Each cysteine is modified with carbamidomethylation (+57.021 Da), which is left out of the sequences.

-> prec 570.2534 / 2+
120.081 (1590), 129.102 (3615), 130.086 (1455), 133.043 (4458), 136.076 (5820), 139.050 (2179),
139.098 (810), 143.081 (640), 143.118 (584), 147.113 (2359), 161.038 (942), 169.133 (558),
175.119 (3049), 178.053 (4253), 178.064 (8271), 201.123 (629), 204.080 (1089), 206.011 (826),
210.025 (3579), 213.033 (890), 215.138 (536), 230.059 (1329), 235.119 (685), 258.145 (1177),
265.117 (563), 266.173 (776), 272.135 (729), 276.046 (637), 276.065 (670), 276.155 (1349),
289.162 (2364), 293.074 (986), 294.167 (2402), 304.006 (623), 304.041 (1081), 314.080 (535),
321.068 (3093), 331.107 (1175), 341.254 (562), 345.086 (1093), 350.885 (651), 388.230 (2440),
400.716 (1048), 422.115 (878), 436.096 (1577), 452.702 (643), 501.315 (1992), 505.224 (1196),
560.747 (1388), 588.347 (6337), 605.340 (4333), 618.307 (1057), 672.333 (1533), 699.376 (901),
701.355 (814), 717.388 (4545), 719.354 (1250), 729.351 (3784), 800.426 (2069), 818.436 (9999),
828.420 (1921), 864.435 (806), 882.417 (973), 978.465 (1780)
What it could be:
1) CCTESLVNR selected as M+1 (confidence 90%)
2) CDCVPGYIR (confidence 5%)
The fragments do not clearly separate these candidates.
Explained intensity: 39%
Cleavages seen: 8 of 8
Neutral mass: 1138.492 Da (M+1 peak)
Interpreted peaks under the best match: 818.436: y7 | 588.347: y5 | 717.388: y6 | 133.043: a1 | 321.068: b2 | 175.119: y1 | 388.230: y3 | 289.162: y2 | 800.426: y7-H2O | 501.315: y4 | 978.465: y8 | 560.747: prec-H2O²⁺ | 400.716: y7-H2O²⁺ | 293.074: a2 | 699.376: y6-H2O | 422.115: b3 | 272.135: y2-NH3

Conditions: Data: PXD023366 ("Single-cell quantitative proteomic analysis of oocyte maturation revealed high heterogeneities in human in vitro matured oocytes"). The sample material stems from Homo sapiens. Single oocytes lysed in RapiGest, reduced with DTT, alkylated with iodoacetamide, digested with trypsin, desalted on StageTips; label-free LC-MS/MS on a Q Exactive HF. Sample details: material: oocyte (single cell); time: metaphase II; treatment: in vitro maturation. Proteins were digested with trypsin. Fragmentation by HCD; spectra measured on Q Exactive HF.